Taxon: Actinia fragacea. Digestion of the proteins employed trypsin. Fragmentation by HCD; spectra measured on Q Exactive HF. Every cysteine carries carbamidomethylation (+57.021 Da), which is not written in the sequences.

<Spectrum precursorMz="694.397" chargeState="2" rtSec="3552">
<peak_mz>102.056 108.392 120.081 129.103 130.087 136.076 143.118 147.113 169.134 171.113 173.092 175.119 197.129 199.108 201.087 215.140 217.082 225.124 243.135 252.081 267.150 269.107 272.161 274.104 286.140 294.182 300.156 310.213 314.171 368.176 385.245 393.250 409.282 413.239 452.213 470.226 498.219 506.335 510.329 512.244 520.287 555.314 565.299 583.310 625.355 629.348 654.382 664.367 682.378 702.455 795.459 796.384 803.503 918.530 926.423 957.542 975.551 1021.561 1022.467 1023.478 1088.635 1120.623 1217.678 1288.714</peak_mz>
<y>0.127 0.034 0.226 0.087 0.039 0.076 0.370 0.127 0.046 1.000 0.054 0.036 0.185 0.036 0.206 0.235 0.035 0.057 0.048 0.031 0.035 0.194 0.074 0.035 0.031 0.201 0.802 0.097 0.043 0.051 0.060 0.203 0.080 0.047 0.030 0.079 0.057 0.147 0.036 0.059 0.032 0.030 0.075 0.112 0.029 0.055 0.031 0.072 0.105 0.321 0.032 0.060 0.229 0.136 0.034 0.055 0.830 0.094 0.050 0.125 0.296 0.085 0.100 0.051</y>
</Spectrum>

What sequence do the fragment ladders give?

Precursor (2+) at m/z 694.397: neutral mass 1386.779 Da.

y series | from C-terminus | start H2O + H+ (19.018):
y1 147.113: +128.095 = K
y2 294.182: +147.069 = F
y3 393.250: +99.068 = V
y4 506.335: +113.085 = L/I
y6 702.455: +196.120 = a gap consistent with P + V
y7 803.503: +101.048 = T
y8 918.530: +115.027 = D
y9 975.551: +57.021 = G
y10 1088.635: +113.084 = L/I
y11 1217.678: +129.043 = E
y12 1288.714: +71.036 = A
From the last y ion up to MH+: 99.07 = V

b fragments, read from the N-terminus, starting with one proton (1.007):
b2 171.113: +170.106 = a gap consistent with A + V, or G + L/I
b3 300.156: +129.043 = E
b4 413.239: +113.083 = L/I

Sequence with mass gaps: VAELGDT[196.120 Da]LVFK. L is written for L/I.

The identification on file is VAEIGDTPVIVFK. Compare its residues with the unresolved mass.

Gap 196.120 -> PV (196.121)
Peptide mass: 1386.776 Da (calculated).

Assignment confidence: 99%
Peak labels: imm. E at 102.056 | imm. F at 120.081 | y1-18 at 129.103 | y1-17 at 130.087 | a2 at 143.118 | y1 at 147.113 | internal PV-28 at 169.134 | b2 at 171.113 | internal AE-28 at 173.092 | internal PV at 197.129 | internal TP at 199.108 | internal AE at 201.087 | internal EI-28 at 215.140 | internal DT at 217.082 | internal EI-18 at 225.124 | internal EI at 243.135 | a3 at 272.161 | internal GDT at 274.104 | internal IGD at 286.140 | y2 at 294.182 | b3 at 300.156 | internal PVI at 310.213 | internal AEI at 314.171 | a4 at 385.245 | y3 at 393.250 | internal PVIV at 409.282 | b4 at 413.239 | y4 at 506.335 | y6 at 702.455 | y7 at 803.503 | y8 at 918.530 | y9-18 at 957.542 | y9 at 975.551 | y10 at 1088.635 | y11 at 1217.678 | y12 at 1288.714